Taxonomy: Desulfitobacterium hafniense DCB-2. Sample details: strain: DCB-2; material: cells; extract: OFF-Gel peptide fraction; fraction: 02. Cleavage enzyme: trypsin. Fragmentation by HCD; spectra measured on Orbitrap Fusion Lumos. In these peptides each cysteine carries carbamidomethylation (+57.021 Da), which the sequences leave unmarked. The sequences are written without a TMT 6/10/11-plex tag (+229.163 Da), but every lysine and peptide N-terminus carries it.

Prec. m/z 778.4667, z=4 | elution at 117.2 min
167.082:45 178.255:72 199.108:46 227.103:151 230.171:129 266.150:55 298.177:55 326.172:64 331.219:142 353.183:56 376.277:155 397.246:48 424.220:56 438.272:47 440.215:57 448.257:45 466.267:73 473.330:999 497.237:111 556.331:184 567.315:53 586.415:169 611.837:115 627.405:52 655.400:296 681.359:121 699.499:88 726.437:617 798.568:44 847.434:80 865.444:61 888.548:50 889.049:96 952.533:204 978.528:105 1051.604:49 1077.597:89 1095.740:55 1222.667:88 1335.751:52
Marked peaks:
  376.277 y1 +K
  473.330 y2 +P
  586.415 y3 +I
  699.499 y4 +I
  798.568 y5 +V
  1095.740 y8 +PSL
  888.548 y15++
  331.219 b1 +T
  556.331 b4 +PGA
  655.400 b5 +V
  726.437 b6 +A
  952.533 b8 +PE
  1051.604 b9 +V
  1222.667 b11 +NG
  1335.751 b12 +L
  627.405 a5
  199.108 internal PE-CO
  227.103 internal PE
  266.150 internal PPA
  298.177 internal PSL
  326.172 internal PEV
  353.183 internal PPAS
  397.246 internal PSLV
  440.215 internal PEVN
  466.267 internal PPASI
  497.237 internal PEVNG
  567.315 internal PPASIT
  230.171 whole tag
  889.049 y15++ isotope
Candidate peptides:
1. TPGAVAPEVNGLPPASITNPSLVIIPK - 99%
Chemical formula: C137[13C]8H242N32[15N]2O40 | Share of listed intensity explained: 83% | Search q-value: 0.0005 | Source protein: 4Fe-4S ferredoxin iron-sulfur binding domain protein (Dhaf_3360, B8G2M8) | Position in protein: 197-223 | Observed mass: 3109.838 Da